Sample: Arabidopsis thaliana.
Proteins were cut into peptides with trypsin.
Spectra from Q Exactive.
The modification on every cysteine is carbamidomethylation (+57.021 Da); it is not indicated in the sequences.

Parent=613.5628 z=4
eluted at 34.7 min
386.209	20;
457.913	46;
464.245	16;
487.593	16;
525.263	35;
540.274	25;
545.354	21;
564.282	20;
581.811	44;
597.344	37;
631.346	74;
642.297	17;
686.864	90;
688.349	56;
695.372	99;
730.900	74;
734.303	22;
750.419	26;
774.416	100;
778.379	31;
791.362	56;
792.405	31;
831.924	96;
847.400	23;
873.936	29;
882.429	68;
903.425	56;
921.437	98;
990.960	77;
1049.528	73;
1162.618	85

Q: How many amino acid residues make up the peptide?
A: A total of 21 residues.

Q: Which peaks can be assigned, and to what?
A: 564.282 -> y4 | 792.405 -> y6 +VE | 921.437 -> y7 +E | 1049.528 -> y8 +K | 525.263 -> y8^2+ | 1162.618 -> y9 +L | 581.811 -> y9^2+ | 631.346 -> y10^2+ +V | 695.372 -> y11^2+ +Q | 730.900 -> y12^2+ +A | 487.593 -> y12^3+ | 774.416 -> y13^2+ +S | 831.924 -> y14^2+ +D | 882.429 -> y15^2+ +T | 990.960 -> y17^2+ +GC | 688.349 -> b6 | 903.425 -> y7-H2O | 686.864 -> y11-NH3^2+ | 873.936 -> y15-NH3^2+

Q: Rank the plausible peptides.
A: LPLFGCTDSAQVLKEVEECKK
How sure: 0.99